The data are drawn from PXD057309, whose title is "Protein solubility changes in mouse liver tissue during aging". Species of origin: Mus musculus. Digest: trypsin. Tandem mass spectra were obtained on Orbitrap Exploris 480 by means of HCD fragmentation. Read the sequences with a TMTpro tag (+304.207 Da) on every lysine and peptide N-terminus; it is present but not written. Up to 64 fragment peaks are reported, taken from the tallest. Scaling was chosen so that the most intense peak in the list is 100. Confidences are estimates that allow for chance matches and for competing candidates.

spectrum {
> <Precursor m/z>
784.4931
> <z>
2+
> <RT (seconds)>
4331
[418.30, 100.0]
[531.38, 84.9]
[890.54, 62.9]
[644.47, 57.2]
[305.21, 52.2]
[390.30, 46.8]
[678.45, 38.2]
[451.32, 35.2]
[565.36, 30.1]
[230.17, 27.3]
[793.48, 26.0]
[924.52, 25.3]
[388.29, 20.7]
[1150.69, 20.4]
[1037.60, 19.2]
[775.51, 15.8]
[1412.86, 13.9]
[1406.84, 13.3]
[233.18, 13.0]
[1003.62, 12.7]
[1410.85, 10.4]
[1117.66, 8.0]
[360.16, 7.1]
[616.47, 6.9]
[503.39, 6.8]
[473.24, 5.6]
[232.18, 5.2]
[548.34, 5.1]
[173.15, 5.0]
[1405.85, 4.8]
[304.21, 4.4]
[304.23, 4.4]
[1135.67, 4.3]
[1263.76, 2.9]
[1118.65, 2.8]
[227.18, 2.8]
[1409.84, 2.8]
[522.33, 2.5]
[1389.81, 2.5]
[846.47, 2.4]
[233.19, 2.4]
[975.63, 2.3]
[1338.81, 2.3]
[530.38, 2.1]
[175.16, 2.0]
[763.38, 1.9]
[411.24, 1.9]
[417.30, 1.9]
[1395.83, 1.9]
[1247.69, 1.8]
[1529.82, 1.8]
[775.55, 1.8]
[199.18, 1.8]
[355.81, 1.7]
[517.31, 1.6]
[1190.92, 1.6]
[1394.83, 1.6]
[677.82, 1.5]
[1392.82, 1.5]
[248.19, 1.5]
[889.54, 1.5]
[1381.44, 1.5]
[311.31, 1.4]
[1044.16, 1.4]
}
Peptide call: ILLMDLNK 99%
Chemical formula: C59[13C]14H128N12[15N]4O18S
Mass error: +3.3 ppm
Intensity explained: 79%
Backbone bonds with an ion: 7 of 7
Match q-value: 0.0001
From protein: Serum paraoxonase/arylesterase 1 (Pon1, P52430)
Protein positions: 85-92
Peak assignments:
- 418.30: b1
- 531.38: b2
- 890.54: b5
- 644.47: b3
- 305.21: intact tag
- 390.30: a1
- 678.45: y3
- 451.32: y1
- 565.36: y2
- 793.48: y4
- 924.52: y5
- 1150.69: y7
- 1037.60: y6
- 775.51: b4
- 1003.62: b6
- 1117.66: b7
- 360.16: int(LMD)
- 616.47: a3
- 503.39: a2
- 473.24: int(LLMD)
- 548.34: y2-17
- 227.18: int(LL)
- 975.63: a6
- 199.18: int(LL-28)